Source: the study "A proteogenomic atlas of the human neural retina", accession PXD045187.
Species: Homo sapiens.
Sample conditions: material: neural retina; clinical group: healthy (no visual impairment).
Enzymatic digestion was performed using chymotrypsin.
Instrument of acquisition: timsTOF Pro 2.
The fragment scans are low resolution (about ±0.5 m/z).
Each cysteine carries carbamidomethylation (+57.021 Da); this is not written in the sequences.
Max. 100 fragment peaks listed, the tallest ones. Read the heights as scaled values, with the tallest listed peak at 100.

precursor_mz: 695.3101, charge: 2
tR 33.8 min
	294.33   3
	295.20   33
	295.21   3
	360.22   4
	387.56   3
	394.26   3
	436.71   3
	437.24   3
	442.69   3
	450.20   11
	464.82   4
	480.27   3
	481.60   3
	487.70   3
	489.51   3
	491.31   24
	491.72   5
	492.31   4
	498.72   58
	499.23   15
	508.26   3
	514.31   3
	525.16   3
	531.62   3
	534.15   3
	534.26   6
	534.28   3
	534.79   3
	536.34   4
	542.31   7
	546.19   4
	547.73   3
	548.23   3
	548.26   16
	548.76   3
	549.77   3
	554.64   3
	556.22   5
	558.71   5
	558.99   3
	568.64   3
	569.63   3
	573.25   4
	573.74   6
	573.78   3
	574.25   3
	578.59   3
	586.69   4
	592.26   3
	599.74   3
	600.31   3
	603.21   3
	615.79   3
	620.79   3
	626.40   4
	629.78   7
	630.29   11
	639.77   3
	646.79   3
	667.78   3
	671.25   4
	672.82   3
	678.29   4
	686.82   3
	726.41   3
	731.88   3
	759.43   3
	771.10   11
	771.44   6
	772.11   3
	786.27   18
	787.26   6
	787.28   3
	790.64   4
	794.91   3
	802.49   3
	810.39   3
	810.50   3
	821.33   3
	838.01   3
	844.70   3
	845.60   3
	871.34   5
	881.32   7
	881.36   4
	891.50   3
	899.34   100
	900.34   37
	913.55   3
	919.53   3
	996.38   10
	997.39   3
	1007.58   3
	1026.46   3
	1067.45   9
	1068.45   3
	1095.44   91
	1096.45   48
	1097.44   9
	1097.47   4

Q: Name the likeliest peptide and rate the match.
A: DSSHEDDLPVYL
Confidence: 99%

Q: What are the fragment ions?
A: 899.34 is b8; 1095.44 is b10; 498.72 is b9²⁺; 1096.45 is b10 M+1; 900.34 is b8 M+1; 295.20 is y2; 491.31 is y4; 786.27 is b7; 548.26 is b10²⁺; 450.20 is b8²⁺; 996.38 is b9; 1067.45 is a10; 881.32 is b8-H2O; 787.26 is b7 M+1; 556.22 is b5; 671.25 is b6; 997.39 is b9 M+1; 394.26 is y3

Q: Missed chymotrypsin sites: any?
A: Number missed: 1, directly after Y11.

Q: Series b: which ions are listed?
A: b5, b6, b7, b8, b9 and b10.